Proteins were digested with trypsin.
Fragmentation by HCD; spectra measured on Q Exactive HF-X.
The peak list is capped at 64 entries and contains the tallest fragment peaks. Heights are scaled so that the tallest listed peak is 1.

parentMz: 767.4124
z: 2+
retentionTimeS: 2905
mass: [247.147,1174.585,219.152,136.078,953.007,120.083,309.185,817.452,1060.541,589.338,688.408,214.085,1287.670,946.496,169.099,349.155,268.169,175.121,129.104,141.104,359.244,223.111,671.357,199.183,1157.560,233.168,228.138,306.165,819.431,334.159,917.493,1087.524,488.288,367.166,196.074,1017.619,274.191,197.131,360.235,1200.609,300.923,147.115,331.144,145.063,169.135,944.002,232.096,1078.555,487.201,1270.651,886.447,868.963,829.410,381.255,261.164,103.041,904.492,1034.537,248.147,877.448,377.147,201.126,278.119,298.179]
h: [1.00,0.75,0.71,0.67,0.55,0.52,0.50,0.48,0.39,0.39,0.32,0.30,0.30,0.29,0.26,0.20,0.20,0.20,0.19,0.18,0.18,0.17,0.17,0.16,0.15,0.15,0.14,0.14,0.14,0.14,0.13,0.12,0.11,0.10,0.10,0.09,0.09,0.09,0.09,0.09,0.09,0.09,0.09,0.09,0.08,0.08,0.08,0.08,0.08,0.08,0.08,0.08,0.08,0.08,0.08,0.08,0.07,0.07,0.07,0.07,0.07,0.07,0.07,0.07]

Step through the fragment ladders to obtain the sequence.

A precursor at m/z 767.4124 with charge 2+ means a neutral mass of 1532.810 Da.

y ladder from the C-terminus, baseline water + proton = 19.018:
y1 175.121: +156.103 = R
y3 359.244: +184.123 = possibly A + L/I
y4 488.288: +129.044 = E
y5 589.338: +101.050 = T
y6 688.408: +99.070 = V
y7 817.452: +129.044 = E
y8 946.496: +129.044 = E
y9 1060.541: +114.045 = N
y10 1174.585: +114.044 = N
y11 1287.670: +113.085 = L/I
Remainder from the last y ion to MH+: 246.15 = possibly F + V

b ladder from the N-terminus, baseline proton = 1.007:
b2 247.147: +246.140 = possibly F + V
b3 360.235: +113.088 = L/I

That gives <246.140>LNNEEVTE<184.123>R; these steps do not settle the rest. L stands for leucine or isoleucine, which have the same mass.

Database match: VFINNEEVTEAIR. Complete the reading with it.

- VF: calculated 246.137, observed 246.140
- AI: calculated 184.121, observed 184.123
The whole peptide comes to 1532.783 Da, against 1532.810 measured.

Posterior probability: 0.99
Peaks accounted for:
120.083  Imm-F
175.121  y1
201.126  int VT
219.152  a2
228.138  int IN
233.168  int FI-CO
247.147  b2
261.164  int FI
359.244  y3
360.235  b3
488.288  y4
589.338  y5
688.408  y6
817.452  y7
946.496  y8
1060.541  y9
1157.560  b10-H2O
1174.585  y10
1270.651  y11-NH3
1287.670  y11
Another precursor seems to contribute: WFLSNGSAPGQDVR/2 at m/z 767.39, with y2 274.191, b2 334.159, y6 671.357, y9 886.447, y11 1087.524, y12 1200.609